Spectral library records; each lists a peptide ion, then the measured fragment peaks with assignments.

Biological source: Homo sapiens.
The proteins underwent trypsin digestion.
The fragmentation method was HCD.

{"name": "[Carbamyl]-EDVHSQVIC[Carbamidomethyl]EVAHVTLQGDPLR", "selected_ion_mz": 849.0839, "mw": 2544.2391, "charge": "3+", "mz": [110.071,136.076,173.055,175.119,183.149,211.144,216.098,237.123,237.134,265.118,288.082,310.212,315.166,331.124,376.254,385.255,423.295,524.210,685.362,720.372,739.298,798.451,838.369,854.947,899.492,926.959,951.448,998.562,1011.521,1080.557,1097.506,1135.621,1206.660,1240.526,1298.582,1411.630,1429.627,1542.671,1543.708,1851.912], "intensity": [43,14,9,17,17,21,29,89,10,11,18,26,9,13,9,100,11,17,10,9,13,13,16,9,47,9,13,30,10,14,13,21,16,9,13,9,20,13,11,11], "ann": ["imm(H)","","b1","y1","int PL-CO","int PL","int SQ","","int VH","","b2","","int SQV","","","y3","","b4","y6","y19 3+","b6","y7","b7","","y8","","b8","y9","y18 2+","","","y10","y11","b10","","","","","",""]}
Chance of being right: 0.99

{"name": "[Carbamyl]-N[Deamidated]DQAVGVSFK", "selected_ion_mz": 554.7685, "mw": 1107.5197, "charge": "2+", "mz": [120.081,129.103,130.086,131.045,147.113,152.057,159.040,175.119,203.066,231.062,235.108,244.093,273.083,274.067,294.181,318.271,359.119,366.104,381.213,383.430,384.115,402.126,409.231,455.151,473.164,475.745,480.283,491.701,506.706,506.741,537.304,560.330,636.372,707.406,787.360,818.444,850.428,989.347,1048.336,1137.675], "intensity": [11,46,29,28,54,13,47,11,11,13,9,57,15,32,44,9,27,11,73,9,8,48,11,13,70,10,15,11,64,10,100,10,71,56,9,11,9,9,8,9], "ann": ["imm(F)","y1-H2O","y1-NH3","a1","y1","","b1","","","","int SF","int DQ","","b2","y2","","","","y3","","b3-H2O","b3","y8-H2O 2+","b4-H2O","b4","y9 2+","y4","","","","y5","","y6","y7","","y8-NH3","","","",""]}
Chance of being right: 0.95